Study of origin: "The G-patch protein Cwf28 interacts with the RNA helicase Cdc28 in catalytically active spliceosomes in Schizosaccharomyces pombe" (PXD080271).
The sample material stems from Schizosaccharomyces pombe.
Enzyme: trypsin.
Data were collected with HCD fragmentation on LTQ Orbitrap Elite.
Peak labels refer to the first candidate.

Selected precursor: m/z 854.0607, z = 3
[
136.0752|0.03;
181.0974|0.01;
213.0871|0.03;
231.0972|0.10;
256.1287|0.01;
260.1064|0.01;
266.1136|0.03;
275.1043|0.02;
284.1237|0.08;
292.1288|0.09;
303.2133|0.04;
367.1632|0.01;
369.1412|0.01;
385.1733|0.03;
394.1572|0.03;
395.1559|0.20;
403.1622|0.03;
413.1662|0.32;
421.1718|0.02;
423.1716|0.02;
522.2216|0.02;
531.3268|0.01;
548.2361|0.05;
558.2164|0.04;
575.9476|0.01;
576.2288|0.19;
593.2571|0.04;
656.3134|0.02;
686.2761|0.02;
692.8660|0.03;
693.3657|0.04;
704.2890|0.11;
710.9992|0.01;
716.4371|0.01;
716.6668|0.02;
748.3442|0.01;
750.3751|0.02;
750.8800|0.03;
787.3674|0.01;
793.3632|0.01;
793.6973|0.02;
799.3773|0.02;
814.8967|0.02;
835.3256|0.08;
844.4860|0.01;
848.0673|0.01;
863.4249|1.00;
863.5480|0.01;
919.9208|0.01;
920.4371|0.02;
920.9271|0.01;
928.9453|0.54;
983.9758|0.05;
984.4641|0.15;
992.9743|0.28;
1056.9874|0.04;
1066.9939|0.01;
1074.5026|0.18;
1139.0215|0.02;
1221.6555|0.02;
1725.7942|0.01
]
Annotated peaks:
863.4249: y14^2
928.9453: y15^2
413.1662: b4
992.9743: y16^2
395.1559: b4-H2O
576.2288: b5
1074.5026: y17^2
984.4641: y16-NH3^2
704.2890: b6
231.0972: internal-TE
292.1288: internal-YQ
284.1237: b3
835.3256: b7
548.2361: a5
983.9758: y16-H2O^2
693.3657: y11^2 M+1
558.2164: b5-H2O
303.2133: y2
136.0752: Imm-Y
213.0871: internal-TE-H2O
692.8660: y11^2
266.1136: b3-H2O
385.1733: a4
403.1622: internal-EYQ-H2O
750.8800: y12^2 M+1
394.1572: internal-TEY
814.8967: y13^2
421.1718: internal-EYQ
1139.0215: y18^2
793.6973: y19^3 M+1
750.3751: y12^2
423.1716: internal-YQM
920.4371: y15-NH3^2
1221.6555: y10
686.2761: b6-H2O
522.2216: internal-TEYQ
256.1287: a3
716.4371: y6
531.3268: y4
793.3632: y19^3
260.1064: internal-QM
Suggested sequence: [-17.0265]-QATEYQMPEDYFTEQGKLDRK
Match confidence: high
Could also be: none
PTMs: cyclisation to pyroglutamate on the N-terminus; Monoisotopic mass: 2559.1588 Da; Precursor mass error: +0.6 ppm; Explained intensity: 93%; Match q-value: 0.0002; Observed mass: 2559.160 Da; Residues whose order the peaks leave open: Q1-A2, F12-Q15, G16-K17, L18-D19, R20-K21